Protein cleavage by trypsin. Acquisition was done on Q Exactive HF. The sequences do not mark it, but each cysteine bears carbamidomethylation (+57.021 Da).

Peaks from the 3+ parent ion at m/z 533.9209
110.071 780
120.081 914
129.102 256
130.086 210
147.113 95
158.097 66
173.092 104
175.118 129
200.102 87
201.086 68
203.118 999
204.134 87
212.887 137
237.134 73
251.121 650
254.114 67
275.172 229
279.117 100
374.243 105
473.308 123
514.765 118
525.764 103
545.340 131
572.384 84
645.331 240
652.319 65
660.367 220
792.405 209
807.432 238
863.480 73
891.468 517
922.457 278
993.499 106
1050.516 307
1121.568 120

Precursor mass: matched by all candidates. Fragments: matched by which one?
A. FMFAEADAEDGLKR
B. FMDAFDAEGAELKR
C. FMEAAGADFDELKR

Choice C, FMEAAGADFDELKR.

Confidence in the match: firm
Assignments: 120.08 (imm(F)) | 173.09 (internal-EA-CO) | 175.12 (y1) | 200.10 (internal-AAG) | 201.09 (internal-EA) | 251.12 (a2) | 279.12 (b2) | 525.76 (y9++) | 545.34 (y4) | 652.32 (y12-H2O++) | 660.37 (y5) | 807.43 (y6) | 922.46 (y7) | 993.50 (y8) | 1050.52 (y9) | 1121.57 (y10)
Likely interfering peptide: YIRPDFVHVVVAGK (3+), giving 147.11 (y1) | 204.13 (y2) | 275.17 (y3) | 473.31 (y5) | 645.33 (b5) | 792.41 (b6) | 891.47 (b7)